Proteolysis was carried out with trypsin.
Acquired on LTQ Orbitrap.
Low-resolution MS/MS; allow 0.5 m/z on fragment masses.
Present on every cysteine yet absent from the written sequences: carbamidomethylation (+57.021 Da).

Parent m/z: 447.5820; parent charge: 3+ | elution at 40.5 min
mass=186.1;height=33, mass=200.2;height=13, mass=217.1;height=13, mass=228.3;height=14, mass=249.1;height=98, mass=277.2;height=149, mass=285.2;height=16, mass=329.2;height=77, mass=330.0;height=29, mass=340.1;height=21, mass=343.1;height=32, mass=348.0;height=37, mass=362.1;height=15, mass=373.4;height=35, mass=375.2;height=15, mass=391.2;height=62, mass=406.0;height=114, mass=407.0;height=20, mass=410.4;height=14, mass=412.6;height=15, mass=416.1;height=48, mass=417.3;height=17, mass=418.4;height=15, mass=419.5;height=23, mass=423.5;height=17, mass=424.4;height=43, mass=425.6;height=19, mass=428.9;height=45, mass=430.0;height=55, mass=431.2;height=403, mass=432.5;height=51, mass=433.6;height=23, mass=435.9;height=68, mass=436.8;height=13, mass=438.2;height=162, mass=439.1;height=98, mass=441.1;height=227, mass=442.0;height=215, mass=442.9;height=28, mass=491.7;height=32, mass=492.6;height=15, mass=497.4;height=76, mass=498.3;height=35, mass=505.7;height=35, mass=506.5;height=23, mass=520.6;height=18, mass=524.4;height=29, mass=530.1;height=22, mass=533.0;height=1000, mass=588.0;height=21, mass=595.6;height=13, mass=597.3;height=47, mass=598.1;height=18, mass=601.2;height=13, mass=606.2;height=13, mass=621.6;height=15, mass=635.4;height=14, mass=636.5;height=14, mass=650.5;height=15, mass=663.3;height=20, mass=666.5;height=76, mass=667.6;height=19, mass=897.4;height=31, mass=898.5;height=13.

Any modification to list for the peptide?
No modifications to list.

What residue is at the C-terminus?
Arginine, written R.

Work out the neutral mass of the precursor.
1339.724 Da = 3 × (m/z − 1.00728).

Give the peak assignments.
249.1 (a2), 277.2 (b2), 348.0 (b3), 391.2 (y6++), 406.0 (b7++), 441.1 (y7++), 497.4 (y8++), 533.0 (y9++), 597.3 (y10++)

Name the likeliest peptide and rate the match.
FEALVNHLIER
P(correct): 99%

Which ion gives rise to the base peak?
At m/z 533.0: y9++, corresponding to the last 9 residues (ALVNHLIER), charge 2+.

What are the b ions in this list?
b2, b3 and b7.